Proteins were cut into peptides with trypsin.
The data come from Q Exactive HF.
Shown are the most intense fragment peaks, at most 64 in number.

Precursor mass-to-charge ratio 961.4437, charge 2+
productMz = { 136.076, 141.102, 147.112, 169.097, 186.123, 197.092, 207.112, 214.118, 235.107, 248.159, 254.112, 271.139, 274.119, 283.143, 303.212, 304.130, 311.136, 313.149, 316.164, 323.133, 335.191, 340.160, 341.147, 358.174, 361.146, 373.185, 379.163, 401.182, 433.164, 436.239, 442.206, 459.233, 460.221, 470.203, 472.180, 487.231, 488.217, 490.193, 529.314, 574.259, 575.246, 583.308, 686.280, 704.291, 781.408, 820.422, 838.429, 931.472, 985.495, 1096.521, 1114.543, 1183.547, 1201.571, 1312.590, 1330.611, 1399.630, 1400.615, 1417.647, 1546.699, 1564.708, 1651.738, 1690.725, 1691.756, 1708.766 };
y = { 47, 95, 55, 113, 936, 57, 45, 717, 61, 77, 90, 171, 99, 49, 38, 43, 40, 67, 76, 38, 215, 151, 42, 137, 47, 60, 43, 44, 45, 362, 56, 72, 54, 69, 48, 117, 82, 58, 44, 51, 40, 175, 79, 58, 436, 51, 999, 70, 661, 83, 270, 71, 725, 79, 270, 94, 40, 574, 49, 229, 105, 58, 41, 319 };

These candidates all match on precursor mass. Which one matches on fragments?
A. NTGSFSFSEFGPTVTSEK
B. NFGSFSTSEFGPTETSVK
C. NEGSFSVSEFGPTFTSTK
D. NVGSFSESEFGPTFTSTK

(D)
Matched b and y ions: 1 for A, 1 for B, 10 for C and 18 for D.

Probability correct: 99%
Peak annotations:
147.112,y1
186.123,a2
197.092,b2-NH3
207.112,internal SF-CO
214.118,b2
235.107,internal SF
248.159,y2
254.112,b3-NH3
271.139,b3
335.191,y3
340.160,b4-H2O
341.147,b4-NH3
358.174,b4
379.163,internal GSFS
436.239,y4
487.231,b5-H2O
488.217,b5-NH3
574.259,b6-H2O
575.246,b6-NH3
583.308,y5
704.291,b7-NH3
781.408,y7
820.422,y8-H2O
838.429,y8
985.495,y9
1096.521,y10-H2O
1114.543,y10
1201.571,y11
1330.611,y12
1399.630,y13-H2O
1400.615,y13-NH3
1417.647,y13
1546.699,y14-H2O
1564.708,y14
1651.738,y15
1708.766,y16